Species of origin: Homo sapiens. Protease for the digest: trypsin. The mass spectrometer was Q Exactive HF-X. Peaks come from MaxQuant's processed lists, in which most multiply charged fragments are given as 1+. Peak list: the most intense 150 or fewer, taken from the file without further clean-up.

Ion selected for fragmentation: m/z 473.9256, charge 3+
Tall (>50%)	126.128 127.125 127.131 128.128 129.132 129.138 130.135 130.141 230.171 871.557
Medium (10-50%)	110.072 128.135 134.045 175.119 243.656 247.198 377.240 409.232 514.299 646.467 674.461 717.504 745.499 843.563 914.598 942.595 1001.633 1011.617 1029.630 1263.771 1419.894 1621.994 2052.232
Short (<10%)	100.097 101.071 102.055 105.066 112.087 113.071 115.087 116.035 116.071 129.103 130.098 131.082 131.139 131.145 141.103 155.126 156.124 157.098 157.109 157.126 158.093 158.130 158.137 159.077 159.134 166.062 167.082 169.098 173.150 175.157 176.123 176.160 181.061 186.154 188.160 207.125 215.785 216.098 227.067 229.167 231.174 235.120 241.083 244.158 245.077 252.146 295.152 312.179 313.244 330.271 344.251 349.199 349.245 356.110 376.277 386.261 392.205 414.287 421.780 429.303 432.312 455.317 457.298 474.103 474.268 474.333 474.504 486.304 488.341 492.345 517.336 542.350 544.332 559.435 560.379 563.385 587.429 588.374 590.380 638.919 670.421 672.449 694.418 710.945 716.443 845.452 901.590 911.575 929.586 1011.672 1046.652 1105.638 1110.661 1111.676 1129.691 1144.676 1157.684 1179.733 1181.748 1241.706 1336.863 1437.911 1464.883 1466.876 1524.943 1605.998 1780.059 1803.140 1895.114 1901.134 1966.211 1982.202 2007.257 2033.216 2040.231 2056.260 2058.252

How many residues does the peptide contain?
Number of residues: 8.

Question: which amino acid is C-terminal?
That is aspartate (D).

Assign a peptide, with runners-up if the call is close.
#1 (+229.16)-FHK(+229.16)ASQED (confidence 99%)

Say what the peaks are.
101.071 (immonium Q) | 102.055 (immonium E) | 110.072 (immonium H) | 116.035 (y1-H2O) | 126.128 (reporter ion) | 127.125 (reporter ion) | 127.131 (reporter ion) | 128.128 (reporter ion) | 128.135 (reporter ion) | 129.132 (reporter ion) | 129.138 (reporter ion) | 130.135 (reporter ion) | 130.141 (reporter ion) | 131.139 (reporter ion) | 131.145 (reporter ion) | 134.045 (y1) | 230.171 (intact tag) | 231.174 (intact tag isotope) | 245.077 (y2-H2O) | 349.245 (a1) | 377.240 (b1) | 486.304 (a2) | 514.299 (b2) | 843.563 (a3) | 871.557 (b3) | 914.598 (a4) | 942.595 (b4) | 1001.633 (a5) | 1011.617 (b5-H2O) | 1029.630 (b5) | 1129.691 (a6) | 1157.684 (b6)

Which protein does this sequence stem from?
Nucleolar protein 56 (NOP56, O00567), residues 587 to 594.

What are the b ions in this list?
b1, b2, b3, b4, b5 and b6.

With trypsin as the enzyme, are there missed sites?
1 altogether: after K3.

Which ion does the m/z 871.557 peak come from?
The ion observed at m/z 871.557 is b3. It represents the first 3 residues (FHK), charge 1+.